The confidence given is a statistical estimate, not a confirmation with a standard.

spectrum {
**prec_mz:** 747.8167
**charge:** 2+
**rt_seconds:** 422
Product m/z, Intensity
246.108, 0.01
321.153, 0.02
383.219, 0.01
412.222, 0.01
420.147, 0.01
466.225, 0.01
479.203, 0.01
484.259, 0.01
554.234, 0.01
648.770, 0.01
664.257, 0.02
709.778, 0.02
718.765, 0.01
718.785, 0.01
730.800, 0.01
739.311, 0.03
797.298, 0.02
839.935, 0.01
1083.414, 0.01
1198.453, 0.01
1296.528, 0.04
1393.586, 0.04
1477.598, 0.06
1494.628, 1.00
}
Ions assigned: {"412.222": "b4", "466.225": "b5-NH3", "648.770": "y12²⁺", "739.311": "p-NH3²⁺", "1083.414": "y10", "1296.528": "y12", "1393.586": "y13", "1494.628": "p"}
Suggested sequence: TPVNATDSC[+57.0215]AGC[+57.0215]NK
Est. probability: 60%
Neutral mass: 1493.619 Da

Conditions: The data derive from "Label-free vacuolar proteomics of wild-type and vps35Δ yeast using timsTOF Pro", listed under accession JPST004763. Sample source (organism): Saccharomyces cerevisiae. Isolated vacuoles digested with the iST kit; label-free DDA-PASEF on a timsTOF Pro; searched against UniProt yeast with PEAKS Studio X at 1% FDR. Recorded for this sample: strain: BY4741; material: isolated vacuoles; genotype: vps35 deletion; time: stationary phase. Protease: trypsin. Data acquired on timsTOF Pro.